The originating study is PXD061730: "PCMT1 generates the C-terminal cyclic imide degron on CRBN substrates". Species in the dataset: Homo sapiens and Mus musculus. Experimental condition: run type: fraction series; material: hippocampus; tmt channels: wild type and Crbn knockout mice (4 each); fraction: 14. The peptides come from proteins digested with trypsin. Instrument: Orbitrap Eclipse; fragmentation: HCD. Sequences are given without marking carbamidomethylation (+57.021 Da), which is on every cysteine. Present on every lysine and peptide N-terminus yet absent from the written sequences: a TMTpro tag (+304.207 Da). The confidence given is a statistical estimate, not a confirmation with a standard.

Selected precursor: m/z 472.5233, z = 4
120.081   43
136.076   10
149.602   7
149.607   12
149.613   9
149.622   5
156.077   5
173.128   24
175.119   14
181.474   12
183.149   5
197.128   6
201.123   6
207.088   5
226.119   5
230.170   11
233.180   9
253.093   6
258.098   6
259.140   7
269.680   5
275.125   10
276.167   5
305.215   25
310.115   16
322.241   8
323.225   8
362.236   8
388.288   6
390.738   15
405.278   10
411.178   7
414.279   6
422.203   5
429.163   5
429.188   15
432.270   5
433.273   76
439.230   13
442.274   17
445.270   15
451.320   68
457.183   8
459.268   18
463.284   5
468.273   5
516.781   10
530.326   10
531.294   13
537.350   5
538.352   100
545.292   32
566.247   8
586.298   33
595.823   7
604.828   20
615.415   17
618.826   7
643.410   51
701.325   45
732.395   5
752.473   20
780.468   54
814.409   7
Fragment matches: imm(F) = 120.08 | int IS-CO = 173.13 | int IS = 201.12 | int HN[+0.9840] = 253.09 | y2++ = 269.68 | int HH = 275.13 | whole tag = 305.22 | int HN[+0.9840]G = 310.12 | b4++ = 390.74 | a1+ = 405.28 | b1+ = 433.27 | y1+ = 451.32 | int HN[+0.9840]GF = 457.18 | b5++ = 459.27 | b6++ = 516.78 | b2+ = 530.33 | y2+ = 538.35 | b7++ = 545.29 | a3+ = 615.42 | b8++ = 618.83 | b3+ = 643.41 | a4+ = 752.47 | b4+ = 780.47
Possible identities:
  QPIHHN[+0.9840]GFISK 98%
Mods: deamidation on N6; Chemical formula: C74[13C]14H137N19[15N]4O22; Calculated mass: 1886.0660 Da; Precursor error: -1.0 ppm; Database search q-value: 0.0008; From protein: DmX-like protein 2 (Dmxl2, Q8BPN8); Location: 1089-1099; Precursor neutral mass: 1886.064 Da